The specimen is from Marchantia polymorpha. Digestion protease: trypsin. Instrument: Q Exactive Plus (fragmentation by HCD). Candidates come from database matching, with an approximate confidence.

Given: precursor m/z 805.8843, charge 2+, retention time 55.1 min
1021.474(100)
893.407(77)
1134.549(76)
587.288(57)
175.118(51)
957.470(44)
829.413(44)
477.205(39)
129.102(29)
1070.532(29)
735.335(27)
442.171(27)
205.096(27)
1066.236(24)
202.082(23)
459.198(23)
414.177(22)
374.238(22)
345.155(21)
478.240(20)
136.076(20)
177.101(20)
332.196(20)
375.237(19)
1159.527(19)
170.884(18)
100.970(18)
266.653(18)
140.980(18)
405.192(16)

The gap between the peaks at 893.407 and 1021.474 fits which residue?
That is a gap of 128.067, so it matches glutamine (Q) (residue mass 128.059).

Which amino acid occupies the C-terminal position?
Arginine, written R.

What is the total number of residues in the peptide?
Residues: 15.

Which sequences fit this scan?
1. GFNSAIQSAQEGM(+15.99)VR	99%

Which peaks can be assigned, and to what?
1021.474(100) y9
893.407(77) y8
1134.549(76) y10
587.288(57) ?
175.118(51) y1
957.470(44) y9-CH4SO
829.413(44) y8-CH4SO
477.205(39) b5
129.102(29) ?
1070.532(29) ?
735.335(27) y6
442.171(27) ?
205.096(27) b2
1066.236(24) ?
202.082(23) internal NS
459.198(23) b5-H2O
414.177(22) ?
374.238(22) ?
345.155(21) ?
478.240(20) y4
136.076(20) ?
177.101(20) a2
332.196(20) ?
375.237(19) ?
1159.527(19) ?
170.884(18) ?
100.970(18) ?
266.653(18) ?
140.980(18) ?
405.192(16) ?

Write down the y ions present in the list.
y1, y4, y6, y8, y9 and y10.

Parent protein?
EF-hand domain-containing protein (AXG93_4620s1440, A0A176VWZ9), residues 534 to 548.

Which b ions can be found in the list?
b2 and b5.